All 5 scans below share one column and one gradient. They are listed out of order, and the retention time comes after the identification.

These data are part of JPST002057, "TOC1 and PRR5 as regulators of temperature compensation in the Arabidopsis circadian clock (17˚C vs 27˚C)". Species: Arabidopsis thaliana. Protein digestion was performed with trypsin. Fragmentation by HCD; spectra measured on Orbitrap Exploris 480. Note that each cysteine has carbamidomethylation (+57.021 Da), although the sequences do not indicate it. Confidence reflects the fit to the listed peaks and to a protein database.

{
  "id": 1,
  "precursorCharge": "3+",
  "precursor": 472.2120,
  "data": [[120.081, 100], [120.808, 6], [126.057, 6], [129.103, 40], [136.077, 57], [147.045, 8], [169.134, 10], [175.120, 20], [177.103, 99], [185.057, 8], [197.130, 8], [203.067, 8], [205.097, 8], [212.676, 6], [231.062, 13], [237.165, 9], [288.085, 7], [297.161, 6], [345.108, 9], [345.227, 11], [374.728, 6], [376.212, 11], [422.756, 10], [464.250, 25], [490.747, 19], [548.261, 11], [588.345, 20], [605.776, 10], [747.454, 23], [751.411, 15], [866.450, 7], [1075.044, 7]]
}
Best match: GFDDGGDYDGIRK - very strong
Fragment ions: y4++ (237.165), y5 (588.345), y6 (751.411), y6++ (376.212), y7 (866.450), y9++ (490.747), y10++ (548.261), y11++ (605.776), b2 (205.097), y1-H2O (129.103), a2 (177.103), internal DD-CO (203.067), internal DD (231.062), internal DDG (288.085), internal DDGG (345.108), immonium F (120.081), immonium Y (136.077)
tR = 31.8 min

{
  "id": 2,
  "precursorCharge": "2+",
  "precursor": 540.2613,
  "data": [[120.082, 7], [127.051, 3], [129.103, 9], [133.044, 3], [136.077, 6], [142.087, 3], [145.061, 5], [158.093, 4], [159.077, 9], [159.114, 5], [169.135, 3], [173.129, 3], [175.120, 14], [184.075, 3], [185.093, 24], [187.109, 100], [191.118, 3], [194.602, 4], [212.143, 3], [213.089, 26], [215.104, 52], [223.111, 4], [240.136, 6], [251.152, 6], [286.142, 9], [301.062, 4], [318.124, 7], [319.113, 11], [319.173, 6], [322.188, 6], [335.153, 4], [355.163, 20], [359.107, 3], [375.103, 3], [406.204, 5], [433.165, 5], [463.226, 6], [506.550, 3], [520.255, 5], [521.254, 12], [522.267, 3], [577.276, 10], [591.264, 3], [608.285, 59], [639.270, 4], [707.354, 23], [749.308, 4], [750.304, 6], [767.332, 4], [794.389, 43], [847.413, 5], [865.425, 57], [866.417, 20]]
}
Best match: DVASVSSVCR - very strong
Fragment ions: y1 (175.120), y2 (335.153), y4 (521.254), y5 (608.285), y6 (707.354), y7 (794.389), y8 (865.425), b2 (215.104), b3 (286.142), y1-NH3 (158.093), y2-NH3 (318.124), y5-NH3 (591.264), y8-H2O (847.413), b4-H2O (355.163), a2 (187.109), internal AS (159.077), immonium C(cam) (133.044)
tR = 28.8 min

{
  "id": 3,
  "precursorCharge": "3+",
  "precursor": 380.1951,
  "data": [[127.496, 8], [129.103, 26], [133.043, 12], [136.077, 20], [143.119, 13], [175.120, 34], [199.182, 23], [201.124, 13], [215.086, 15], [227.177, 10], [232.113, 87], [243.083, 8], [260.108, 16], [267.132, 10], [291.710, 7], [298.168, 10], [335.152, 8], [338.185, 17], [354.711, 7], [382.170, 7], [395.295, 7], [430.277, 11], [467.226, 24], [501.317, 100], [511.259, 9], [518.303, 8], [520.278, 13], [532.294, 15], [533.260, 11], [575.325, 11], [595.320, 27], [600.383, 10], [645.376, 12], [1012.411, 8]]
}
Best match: VESDIKEYR - very strong
Fragment ions: y1 (175.120), y2 (338.185), y3 (467.226), y4 (595.320), y4++ (298.168), y5++ (354.711), y8-H2O++ (511.259), a2 (201.124), immonium Y (136.077)
tR = 15.6 min

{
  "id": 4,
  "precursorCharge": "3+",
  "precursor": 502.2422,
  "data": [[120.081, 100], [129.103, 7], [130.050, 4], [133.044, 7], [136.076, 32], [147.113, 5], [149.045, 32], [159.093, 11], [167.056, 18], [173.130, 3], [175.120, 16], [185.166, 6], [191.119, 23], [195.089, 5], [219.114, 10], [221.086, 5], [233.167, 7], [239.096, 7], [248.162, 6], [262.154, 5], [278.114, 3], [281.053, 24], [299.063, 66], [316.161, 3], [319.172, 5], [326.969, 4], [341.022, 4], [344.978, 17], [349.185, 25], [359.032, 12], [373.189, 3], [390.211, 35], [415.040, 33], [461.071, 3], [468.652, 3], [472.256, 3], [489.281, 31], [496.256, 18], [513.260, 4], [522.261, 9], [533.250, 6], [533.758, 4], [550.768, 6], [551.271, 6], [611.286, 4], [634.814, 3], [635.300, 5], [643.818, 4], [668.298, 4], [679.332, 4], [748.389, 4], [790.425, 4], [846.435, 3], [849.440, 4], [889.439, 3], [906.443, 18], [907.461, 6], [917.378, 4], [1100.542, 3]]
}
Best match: FAWGHGTCVVGGTR - very strong
Fragment ions: y1 (175.120), y4 (390.211), y5 (489.281), y7 (748.389), y8 (849.440), y9 (906.443), y10++ (522.261), y11 (1100.542), y11++ (550.768), y12++ (643.818), y13++ (679.332), b2 (219.114), b8 (917.378), y3-NH3 (316.161), y4-NH3 (373.189), y5-NH3 (472.256), y9-NH3 (889.439), y10-H2O++ (513.260), y12-H2O++ (634.814), y12-NH3++ (635.300), a2 (191.119), internal GH (195.089), immonium F (120.081), immonium C(cam) (133.044), immonium W (159.093), y11++ iso1 (551.271)
tR = 40.7 min

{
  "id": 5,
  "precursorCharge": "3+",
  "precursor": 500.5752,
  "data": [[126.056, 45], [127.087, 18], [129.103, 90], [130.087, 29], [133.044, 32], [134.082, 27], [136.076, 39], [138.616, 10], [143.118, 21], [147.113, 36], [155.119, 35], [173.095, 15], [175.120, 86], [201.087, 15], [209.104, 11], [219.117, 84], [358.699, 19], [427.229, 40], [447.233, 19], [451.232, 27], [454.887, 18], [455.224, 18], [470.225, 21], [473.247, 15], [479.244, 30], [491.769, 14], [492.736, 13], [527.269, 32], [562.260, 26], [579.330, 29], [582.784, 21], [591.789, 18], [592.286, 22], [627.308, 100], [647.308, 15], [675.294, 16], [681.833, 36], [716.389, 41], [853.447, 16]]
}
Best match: M[Oxidation]VAEAEHHKFER - very strong
Fragment ions: y1 (175.120), y3 (451.232), y4 (579.330), y5 (716.389), y5++ (358.699), y6 (853.447), y6++ (427.229), y8++ (527.269), y9++ (591.789), y10++ (627.308), y9-H2O++ (582.784), a2 (219.117), precursor-CH4SO+++ (479.244), internal AE-CO (173.095), internal AE (201.087), y9++ iso1 (592.286)
tR = 5.9 min